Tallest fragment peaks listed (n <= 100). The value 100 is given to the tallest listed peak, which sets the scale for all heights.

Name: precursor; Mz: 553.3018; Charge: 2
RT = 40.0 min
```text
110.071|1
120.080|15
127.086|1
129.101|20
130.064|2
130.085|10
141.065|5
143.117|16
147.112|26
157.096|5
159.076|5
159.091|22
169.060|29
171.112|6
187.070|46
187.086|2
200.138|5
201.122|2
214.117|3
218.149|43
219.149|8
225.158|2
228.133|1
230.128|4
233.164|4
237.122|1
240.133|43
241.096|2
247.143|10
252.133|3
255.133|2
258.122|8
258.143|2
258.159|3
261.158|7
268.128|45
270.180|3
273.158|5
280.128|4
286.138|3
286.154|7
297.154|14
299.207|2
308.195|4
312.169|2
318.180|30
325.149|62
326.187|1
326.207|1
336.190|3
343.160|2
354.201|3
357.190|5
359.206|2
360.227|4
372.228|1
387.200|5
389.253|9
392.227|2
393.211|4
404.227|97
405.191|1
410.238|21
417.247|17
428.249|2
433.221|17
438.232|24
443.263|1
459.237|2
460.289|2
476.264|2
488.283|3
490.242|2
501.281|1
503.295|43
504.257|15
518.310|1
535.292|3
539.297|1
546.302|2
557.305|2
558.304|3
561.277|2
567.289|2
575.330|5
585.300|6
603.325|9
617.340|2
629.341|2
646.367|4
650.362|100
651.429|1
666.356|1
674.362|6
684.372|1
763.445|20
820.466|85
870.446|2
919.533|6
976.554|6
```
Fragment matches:
y1	147.11
y2	218.15
y3	404.23
y4	503.30
y5	650.36
y6	763.45
y7	820.47
y8	919.53
y9	976.55
b2	187.07
b3	286.14
b4	343.16
y1-H2O	129.10
y1-NH3	130.09
y2-H2O	200.14
y2-NH3	201.12
y3-NH3	387.20
b2-H2O	169.06
b3-H2O	268.13
b4-H2O	325.15
b5-H2O	438.23
b6-H2O	585.30
b7-H2O	684.37
b8-H2O	870.45
a2	159.08
a3	258.14
internal GL-CO	143.12
internal GV	157.10
internal GL	171.11
internal GVG	214.12
internal FV-CO	219.15
internal WA-CO	230.13
internal LF-CO	233.16
internal FV	247.14
internal WA	258.12
internal VW-CO	258.16
internal LF	261.16
internal VGL	270.18
internal VW	286.15
internal GLF	318.18
internal VWA	357.19
internal LFV	360.23
internal VGLF	417.25
internal FVW	433.22
internal FVWA	504.26
internal LFVW	546.30
immonium F	120.08
immonium W	159.09
Putative peptide: EGVGLFVWAK
Reliability: secure
Molecular formula: C54H80N12O13
Share of listed intensity explained: 81%
Bond coverage: 9 of 9
Residues the ladder does not order: none

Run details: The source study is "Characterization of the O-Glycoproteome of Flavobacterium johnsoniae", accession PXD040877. The sample derives from Flavobacterium johnsoniae UW101. Recorded for this sample: strain: UW101; material: soluble fraction; extract: SDS-PAGE gel bands, trypsin digest. Protease for the digest: trypsin. The spectra were recorded on Orbitrap Fusion Lumos.